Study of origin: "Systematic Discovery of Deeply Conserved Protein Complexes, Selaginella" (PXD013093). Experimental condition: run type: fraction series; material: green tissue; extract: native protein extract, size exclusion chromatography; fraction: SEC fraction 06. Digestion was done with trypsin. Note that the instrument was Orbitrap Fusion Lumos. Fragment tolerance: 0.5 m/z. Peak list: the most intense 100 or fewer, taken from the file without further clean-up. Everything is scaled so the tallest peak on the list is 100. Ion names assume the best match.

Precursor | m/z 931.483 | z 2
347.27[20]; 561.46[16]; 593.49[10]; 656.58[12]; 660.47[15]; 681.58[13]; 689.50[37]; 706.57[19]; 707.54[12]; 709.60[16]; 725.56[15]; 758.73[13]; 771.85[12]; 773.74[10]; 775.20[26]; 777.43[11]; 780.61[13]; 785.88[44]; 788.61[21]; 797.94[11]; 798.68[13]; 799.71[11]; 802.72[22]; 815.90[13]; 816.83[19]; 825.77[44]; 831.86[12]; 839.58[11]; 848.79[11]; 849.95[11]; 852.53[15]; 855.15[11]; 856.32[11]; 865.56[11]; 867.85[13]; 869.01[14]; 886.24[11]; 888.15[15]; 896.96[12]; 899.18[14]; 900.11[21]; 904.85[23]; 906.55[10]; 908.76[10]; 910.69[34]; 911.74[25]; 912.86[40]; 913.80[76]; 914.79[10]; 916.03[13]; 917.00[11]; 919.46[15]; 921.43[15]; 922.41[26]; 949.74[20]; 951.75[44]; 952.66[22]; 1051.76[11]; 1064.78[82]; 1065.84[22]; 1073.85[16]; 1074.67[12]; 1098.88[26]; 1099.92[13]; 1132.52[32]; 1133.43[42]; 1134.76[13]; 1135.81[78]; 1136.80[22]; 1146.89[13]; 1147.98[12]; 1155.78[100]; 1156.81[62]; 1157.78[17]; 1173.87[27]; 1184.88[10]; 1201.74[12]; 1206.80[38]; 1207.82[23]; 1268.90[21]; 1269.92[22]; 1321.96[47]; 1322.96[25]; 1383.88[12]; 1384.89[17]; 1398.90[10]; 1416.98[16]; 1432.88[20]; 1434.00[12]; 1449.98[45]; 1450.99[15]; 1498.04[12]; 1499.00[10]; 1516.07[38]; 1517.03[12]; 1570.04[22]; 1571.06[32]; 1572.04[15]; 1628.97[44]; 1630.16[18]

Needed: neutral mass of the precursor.
1860.951 Da = 2 × (m/z − 1.00728).

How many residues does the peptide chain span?
17 residues in total.

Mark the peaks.
561.46 y5; 689.50 y6; 802.72 y7; 949.74 y8; 1064.78 y9; 1135.81 y10; 1206.80 y11; 1321.96 y12; 1449.98 y13; 725.56 y13(2+); 775.20 y14(2+); 825.77 y15(2+); 656.58 b6; 798.68 b8; 913.80 b9; 1173.87 b11; 1416.98 b13; 1516.07 b14; 1628.97 b15; 1432.88 y13-NH3; 709.60 b7-H2O; 780.61 b8-H2O; 1155.78 b11-H2O; 1398.90 b13-H2O; 1498.04 b14-H2O; 914.79 b9 M+1; 1065.84 y9 M+1; 1136.80 y10 M+1; 1156.81 b11-H2O M+1; 1207.82 y11 M+1; 1322.96 y12 M+1; 1434.00 y13-NH3 M+1; 1450.99 y13 M+1; 1517.03 b14 M+1; 1630.16 b15 M+1

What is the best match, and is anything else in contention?
IVTVQDAADM[+15.9949]IQDVISK
Estimated confidence: 0.99